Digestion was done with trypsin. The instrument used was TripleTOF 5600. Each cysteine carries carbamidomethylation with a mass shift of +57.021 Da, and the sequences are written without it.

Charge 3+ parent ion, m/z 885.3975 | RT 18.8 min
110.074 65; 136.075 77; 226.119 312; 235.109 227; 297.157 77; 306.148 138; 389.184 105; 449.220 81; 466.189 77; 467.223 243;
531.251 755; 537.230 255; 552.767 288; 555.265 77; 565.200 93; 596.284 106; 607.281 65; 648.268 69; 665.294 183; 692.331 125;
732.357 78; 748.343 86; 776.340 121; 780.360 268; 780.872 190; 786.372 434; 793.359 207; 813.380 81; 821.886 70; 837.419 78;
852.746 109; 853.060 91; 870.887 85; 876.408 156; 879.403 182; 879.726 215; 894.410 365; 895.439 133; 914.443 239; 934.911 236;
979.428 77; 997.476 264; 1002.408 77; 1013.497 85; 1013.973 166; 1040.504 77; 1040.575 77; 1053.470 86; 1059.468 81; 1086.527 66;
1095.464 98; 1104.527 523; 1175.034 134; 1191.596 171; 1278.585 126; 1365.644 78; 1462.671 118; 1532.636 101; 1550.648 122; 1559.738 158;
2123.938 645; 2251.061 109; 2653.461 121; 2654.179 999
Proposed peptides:
- YAAPQPGTGAT[Phospho]PPSSSPLTQQAM[Oxidation]DGK	very high
PTMs: phosphorylation on T11 and oxidation on M23
Elemental formula: C109H173N30O43PS
Theoretical neutral mass: 2653.1731 Da
Precursor error: -0.9 ppm
Intensity explained: 79%
Bond coverage: 16 of 25
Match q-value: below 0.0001
Precursor neutral mass: 2653.171 Da
Residues whose order the peaks leave open: Y1-A2, P4-Q5, P6-T8, G9-A10, P17-L18, M23-K26
Assigned peaks:
mz,ion
466.189,y4
537.230,y5
665.294,y6
793.359,y7
894.410,y8
1104.527,y10
552.767,y10++
596.284,y11++
1278.585,y12
1365.644,y13
1462.671,y14
1559.738,y15
780.360,y15++
870.887,y16++
934.911,y18++
2123.938,y21
1175.034,y23++
235.109,b2
306.148,b3
531.251,b5
786.372,b8
914.443,b10
1095.464,b11
1550.648,b16
648.268,y6-NH3
1086.527,y10-H2O
821.886,y16-H3PO4++
1013.497,y21-H3PO4++
1053.470,y21-H2O++
2251.061,y23-H3PO4
997.476,b11-H3PO4
1191.596,b13-H3PO4
1532.636,b16-H2O
852.746,prec-H3PO4+++
879.403,prec-H2O+++
879.726,prec-NH3+++
2654.179,prec
226.119,internal PQ
297.157,internal APQ
565.200,internal PGTGAT[Phospho]
136.075,immonium Y